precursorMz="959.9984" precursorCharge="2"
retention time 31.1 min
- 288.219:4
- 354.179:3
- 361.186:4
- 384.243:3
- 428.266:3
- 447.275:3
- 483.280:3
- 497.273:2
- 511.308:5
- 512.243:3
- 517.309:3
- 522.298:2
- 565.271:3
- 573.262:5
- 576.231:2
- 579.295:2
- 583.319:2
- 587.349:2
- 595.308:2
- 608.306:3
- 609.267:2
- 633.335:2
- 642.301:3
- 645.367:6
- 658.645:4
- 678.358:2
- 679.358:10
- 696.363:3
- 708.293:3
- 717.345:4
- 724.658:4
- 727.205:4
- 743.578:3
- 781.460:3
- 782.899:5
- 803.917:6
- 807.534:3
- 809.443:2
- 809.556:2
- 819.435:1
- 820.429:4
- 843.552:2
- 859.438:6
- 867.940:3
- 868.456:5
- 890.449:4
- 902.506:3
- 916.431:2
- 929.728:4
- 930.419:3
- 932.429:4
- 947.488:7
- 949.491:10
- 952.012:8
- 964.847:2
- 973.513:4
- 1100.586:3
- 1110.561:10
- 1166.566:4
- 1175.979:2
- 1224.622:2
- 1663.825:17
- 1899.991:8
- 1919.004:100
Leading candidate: ALAGPQGTLYGASSQAGTLR (prob. 0.99)
Mods: none | Molecular formula: C82H135N25O28 | Calculated mass: 1917.9908 Da | Precursor mass error: -4.5 ppm | Intensity explained: 53% | Bond coverage: 10 of 19 | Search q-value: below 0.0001 | Protein: TonB-dependent receptor (CCNA_03227, A0A0H3CB54) | Position in protein: 147-166 | Taxon: Caulobacter vibrioides | Observed mass: 1917.982 Da | Cleavage: one end was not made by the enzyme | Order taken from the database: A1-L2, P5-G7, G11-A12, A16-R20
Fragment annotation: 354.179 is internal AGPQ, 428.266 is y4-H2O, 497.273 is internal PQGTL, 517.309 is y5, 595.308 is b7, 645.367 is y6, 678.358 is b8-H2O, 696.363 is b8, 781.460 is a9, 803.917 is y16++, 809.443 is b9, 819.435 is y8, 859.438 is y18-NH3++, 867.940 is y18++, 947.488 is y10, 1100.586 is b12, 1110.561 is y11, 1663.825 is y17, 1919.004 is p

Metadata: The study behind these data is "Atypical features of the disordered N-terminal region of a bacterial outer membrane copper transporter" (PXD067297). Source species: Caulobacter vibrioides NA1000. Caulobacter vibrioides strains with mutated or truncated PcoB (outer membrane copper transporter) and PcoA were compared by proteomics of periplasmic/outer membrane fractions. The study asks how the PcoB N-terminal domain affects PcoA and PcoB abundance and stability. Sample details: strain: NA1000; medium: PYE. The protein sample was treated with trypsin for digestion. Mass spectrometer: timsTOF Pro.